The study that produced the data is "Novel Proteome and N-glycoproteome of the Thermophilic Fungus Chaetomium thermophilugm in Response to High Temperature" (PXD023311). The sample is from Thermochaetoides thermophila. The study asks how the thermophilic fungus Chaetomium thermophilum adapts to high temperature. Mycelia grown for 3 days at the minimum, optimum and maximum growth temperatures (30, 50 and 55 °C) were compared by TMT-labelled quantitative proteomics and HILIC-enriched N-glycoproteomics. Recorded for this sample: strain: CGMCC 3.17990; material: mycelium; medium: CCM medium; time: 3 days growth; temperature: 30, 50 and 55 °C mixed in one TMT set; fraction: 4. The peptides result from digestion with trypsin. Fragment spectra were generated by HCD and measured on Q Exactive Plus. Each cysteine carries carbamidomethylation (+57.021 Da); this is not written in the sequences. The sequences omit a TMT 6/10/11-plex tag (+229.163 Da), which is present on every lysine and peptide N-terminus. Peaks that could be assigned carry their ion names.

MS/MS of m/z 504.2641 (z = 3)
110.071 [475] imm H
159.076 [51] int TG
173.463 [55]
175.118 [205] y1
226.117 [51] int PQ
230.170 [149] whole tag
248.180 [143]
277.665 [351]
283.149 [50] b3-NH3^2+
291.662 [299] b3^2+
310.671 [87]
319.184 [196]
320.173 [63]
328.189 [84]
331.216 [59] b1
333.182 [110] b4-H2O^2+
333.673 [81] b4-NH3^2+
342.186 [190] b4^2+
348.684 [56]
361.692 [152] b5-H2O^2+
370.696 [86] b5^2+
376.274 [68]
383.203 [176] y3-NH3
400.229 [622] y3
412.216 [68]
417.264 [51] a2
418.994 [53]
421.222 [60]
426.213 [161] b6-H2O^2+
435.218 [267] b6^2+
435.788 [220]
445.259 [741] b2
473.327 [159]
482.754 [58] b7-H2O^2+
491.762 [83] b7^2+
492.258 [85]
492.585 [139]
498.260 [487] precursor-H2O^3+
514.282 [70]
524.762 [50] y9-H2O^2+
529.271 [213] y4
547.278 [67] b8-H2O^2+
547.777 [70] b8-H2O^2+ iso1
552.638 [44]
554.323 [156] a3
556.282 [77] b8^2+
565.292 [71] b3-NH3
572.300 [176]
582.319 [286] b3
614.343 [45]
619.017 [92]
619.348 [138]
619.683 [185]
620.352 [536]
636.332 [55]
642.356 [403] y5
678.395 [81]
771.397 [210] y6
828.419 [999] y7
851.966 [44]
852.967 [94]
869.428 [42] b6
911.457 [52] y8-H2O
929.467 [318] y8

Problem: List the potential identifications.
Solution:
* TNHTGELEPQR | confident

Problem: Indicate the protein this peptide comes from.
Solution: Putative ubiquitin binding protein (CTHT_0004050, G0RZS8, Chaetomium thermophilum), residues 185 to 195.

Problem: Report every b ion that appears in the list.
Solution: b1, b2, b3, b4, b5, b6, b7 and b8.

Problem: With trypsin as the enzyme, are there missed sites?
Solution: None were missed.